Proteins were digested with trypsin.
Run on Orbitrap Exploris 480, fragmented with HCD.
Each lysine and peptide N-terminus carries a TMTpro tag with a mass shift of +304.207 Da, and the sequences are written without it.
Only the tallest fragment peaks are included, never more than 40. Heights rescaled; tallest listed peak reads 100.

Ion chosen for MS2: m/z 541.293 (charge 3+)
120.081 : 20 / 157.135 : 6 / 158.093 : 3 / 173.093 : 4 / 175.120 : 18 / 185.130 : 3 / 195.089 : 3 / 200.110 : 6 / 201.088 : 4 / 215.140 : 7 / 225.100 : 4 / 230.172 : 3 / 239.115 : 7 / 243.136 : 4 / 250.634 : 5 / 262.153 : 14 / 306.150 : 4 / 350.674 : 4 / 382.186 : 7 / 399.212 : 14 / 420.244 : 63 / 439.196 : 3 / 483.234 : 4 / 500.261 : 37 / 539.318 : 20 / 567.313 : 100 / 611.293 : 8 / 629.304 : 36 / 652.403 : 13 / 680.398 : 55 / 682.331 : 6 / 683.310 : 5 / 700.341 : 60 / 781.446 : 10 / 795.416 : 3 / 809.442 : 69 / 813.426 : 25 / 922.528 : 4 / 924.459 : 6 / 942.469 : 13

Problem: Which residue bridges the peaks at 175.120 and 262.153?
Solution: The spacing of 87.033 matches serine (S), whose residue mass is 87.032.

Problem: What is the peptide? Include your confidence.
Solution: DFLELAETHSR, probability 99%

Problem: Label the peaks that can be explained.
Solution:
- 175.12: y1
- 262.15: y2
- 399.21: y3
- 200.11: y3 2+
- 500.26: y4
- 250.63: y4 2+
- 629.30: y5
- 700.34: y6
- 350.67: y6 2+
- 813.43: y7
- 942.47: y8
- 420.24: b1
- 567.31: b2
- 680.40: b3
- 809.44: b4
- 922.53: b5
- 158.09: y1-NH3
- 382.19: y3-NH3
- 483.23: y4-NH3
- 611.29: y5-H2O
- 306.15: y5-H2O 2+
- 682.33: y6-H2O
- 683.31: y6-NH3
- 795.42: y7-H2O
- 924.46: y8-H2O
- 539.32: a2
- 652.40: a3
- 781.45: a4
- 157.14: LA-CO internal
- 173.09: AE-CO internal
- 185.13: LA internal
- 201.09: AE internal
- 215.14: LE-CO internal
- 225.10: HS internal
- 239.12: TH internal
- 243.14: LE internal
- 439.20: AETH internal
- 120.08: immonium F

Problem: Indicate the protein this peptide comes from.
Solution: Oxysterol-binding protein 2 (Osbp2, Q5QNQ6), residues 371 to 381.

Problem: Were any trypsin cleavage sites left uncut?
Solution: Count: 0.

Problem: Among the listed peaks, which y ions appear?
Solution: y1, y2, y3, y4, y5, y6, y7 and y8.

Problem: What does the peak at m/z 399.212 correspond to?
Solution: m/z 399.212: y3, the last 3 residues (HSR), charge 1+.